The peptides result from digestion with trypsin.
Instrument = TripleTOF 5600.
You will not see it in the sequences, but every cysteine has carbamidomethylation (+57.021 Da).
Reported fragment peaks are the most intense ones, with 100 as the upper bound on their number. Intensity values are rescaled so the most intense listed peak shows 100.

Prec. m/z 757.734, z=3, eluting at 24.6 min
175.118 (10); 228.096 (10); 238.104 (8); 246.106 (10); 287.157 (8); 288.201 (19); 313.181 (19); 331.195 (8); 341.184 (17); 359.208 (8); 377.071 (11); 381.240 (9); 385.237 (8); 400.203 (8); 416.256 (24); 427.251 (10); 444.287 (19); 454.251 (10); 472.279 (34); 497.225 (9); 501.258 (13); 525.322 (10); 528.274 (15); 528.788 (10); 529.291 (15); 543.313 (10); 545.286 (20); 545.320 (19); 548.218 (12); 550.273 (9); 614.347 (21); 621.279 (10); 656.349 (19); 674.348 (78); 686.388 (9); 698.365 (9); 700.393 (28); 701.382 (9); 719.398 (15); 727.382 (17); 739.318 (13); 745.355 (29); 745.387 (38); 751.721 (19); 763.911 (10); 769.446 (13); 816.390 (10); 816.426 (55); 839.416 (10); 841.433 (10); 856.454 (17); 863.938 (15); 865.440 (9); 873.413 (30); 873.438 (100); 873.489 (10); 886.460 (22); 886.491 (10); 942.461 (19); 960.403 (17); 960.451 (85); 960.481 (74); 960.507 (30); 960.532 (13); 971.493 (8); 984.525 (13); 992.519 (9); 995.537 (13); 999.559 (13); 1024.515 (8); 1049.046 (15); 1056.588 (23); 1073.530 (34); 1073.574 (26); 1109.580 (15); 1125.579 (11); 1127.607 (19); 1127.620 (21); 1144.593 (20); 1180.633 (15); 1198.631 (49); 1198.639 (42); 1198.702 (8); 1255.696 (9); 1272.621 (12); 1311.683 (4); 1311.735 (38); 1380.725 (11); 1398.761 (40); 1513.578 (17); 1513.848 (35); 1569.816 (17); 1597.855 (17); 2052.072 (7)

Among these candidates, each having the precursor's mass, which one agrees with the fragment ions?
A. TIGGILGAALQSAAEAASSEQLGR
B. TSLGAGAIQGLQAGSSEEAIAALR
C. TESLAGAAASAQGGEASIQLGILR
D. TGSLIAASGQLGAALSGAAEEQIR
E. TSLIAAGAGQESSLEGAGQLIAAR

Option: D; peptide: TGSLIAASGQLGAALSGAAEEQIR.

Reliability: near certain, 99%
Peak assignments: 873.438 [y8]; 674.348 [y5]; 960.481 [y9]; 816.426 [y7]; 1198.631 [y12-NH3]; 1198.639 [b14]; 1398.761 [b16]; 1311.735 [b15]; 745.387 [y6]; 1513.848 [y15]; 472.279 [b5]; 1073.574 [y10]; 416.256 [y3]; 1056.588 [b12]; 886.460 [b10]; 614.347 [b7]; 1144.593 [y11]; 444.287 [a5]; 288.201 [y2]; 656.349 [y5-H2O]; 751.721 [parent-H2O+++]; 545.320 [y4]; 942.461 [y9-H2O]; 1127.607 [b13]; 1597.855 [b19]; 856.454 [y18-NH3++]; 341.184 [b4-H2O]; 727.382 [y6-H2O]; 1180.633 [b14-H2O]; 528.274 [y4-NH3]; 1109.580 [b13-H2O]; 999.559 [b11]; 1272.621 [y13]; 1380.725 [b16-H2O]; 454.251 [b5-H2O]; 175.118 [y1]; 228.096 [b3-H2O]; 246.106 [b3]; 525.322 [b6-H2O]; 528.788 [y10-NH3++]; 543.313 [b6]; 701.382 [b8]; 400.203 [y7-NH3++]